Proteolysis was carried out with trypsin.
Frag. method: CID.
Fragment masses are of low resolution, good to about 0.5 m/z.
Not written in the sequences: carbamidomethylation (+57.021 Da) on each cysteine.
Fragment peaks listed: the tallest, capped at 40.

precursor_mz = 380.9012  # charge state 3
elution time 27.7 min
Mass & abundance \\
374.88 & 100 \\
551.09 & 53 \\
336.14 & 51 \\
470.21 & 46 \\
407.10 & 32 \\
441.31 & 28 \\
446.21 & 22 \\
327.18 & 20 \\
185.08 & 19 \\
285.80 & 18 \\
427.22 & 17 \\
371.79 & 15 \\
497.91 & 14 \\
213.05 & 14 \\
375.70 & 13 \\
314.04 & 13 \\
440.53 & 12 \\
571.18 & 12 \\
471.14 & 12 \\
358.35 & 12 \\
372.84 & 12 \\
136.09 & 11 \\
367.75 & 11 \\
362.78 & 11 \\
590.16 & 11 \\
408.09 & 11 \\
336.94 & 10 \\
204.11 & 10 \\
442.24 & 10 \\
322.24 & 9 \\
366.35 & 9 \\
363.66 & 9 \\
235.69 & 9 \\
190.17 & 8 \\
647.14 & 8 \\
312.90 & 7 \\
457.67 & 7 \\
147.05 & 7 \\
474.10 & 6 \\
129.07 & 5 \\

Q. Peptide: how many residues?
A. Peptide length = 9 residues.

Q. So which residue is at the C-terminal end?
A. Lysine, i.e. K.

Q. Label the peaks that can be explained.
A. y1 at 147.05, b3²⁺ at 204.11, y4²⁺ at 235.69, b5-H2O²⁺ at 327.18, b5²⁺ at 336.14, y6²⁺ at 367.75, precursor-H2O³⁺ at 374.88, b3 at 407.10, b3 iso1 at 408.09, b7²⁺ at 441.31, y4 at 470.21, y4 iso1 at 471.14, b8²⁺ at 497.91, y5 at 571.18

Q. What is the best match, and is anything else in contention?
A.
* RIHYTPLLK [secure]

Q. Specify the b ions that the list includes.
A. b3, b5, b7 and b8.

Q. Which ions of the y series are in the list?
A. y1, y4, y5 and y6.